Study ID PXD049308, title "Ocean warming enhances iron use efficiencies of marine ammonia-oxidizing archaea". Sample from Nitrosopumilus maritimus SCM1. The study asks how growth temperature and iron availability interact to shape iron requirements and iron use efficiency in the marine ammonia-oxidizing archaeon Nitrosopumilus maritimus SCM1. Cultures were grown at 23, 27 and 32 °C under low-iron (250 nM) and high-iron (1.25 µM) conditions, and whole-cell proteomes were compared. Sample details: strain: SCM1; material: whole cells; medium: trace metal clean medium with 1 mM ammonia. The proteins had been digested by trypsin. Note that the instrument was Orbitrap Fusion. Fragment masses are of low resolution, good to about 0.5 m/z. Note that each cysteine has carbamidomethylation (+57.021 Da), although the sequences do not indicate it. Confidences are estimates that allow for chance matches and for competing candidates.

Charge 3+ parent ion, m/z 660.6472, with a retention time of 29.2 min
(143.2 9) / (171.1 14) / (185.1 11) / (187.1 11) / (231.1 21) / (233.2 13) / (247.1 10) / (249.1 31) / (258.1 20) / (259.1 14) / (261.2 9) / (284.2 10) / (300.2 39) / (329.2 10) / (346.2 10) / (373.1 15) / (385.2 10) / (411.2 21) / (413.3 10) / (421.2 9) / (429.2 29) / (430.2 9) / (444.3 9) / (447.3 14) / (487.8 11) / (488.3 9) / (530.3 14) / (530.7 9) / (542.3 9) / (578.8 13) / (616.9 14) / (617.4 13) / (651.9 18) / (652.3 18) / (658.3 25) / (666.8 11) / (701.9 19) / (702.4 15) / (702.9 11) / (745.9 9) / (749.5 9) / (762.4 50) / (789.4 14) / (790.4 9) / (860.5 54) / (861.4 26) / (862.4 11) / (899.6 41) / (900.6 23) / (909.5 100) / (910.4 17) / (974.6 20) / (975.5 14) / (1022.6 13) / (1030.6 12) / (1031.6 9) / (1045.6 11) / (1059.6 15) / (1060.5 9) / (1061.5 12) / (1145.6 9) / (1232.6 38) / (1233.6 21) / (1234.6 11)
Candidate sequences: {"EFSTIAVSDGIAMGHEGMK": "fairly high, 90%"}
Precursor error: +3.5 ppm | Bonds covered: 8 of 18 | From protein: Dihydroxy-acid dehydratase (ilvD, A9A271) | Position in protein: 73-91 | Organism: Nitrosopumilus maritimus
Identified fragments: 249.1 -> a2; 261.2 -> y2-NH3; 346.2 -> b3-H2O; 447.3 -> b4-H2O or y4-NH3; 616.9 -> y12 2+; 658.3 -> y6; 666.8 -> y13 2+; 701.9 -> y14 2+; 789.4 -> y7; 860.5 -> y8; 861.4 -> y8 iso1; 1030.6 -> y10; 1031.6 -> y10 iso1; 1145.6 -> y11; 1232.6 -> y12; 1233.6 -> y12 iso1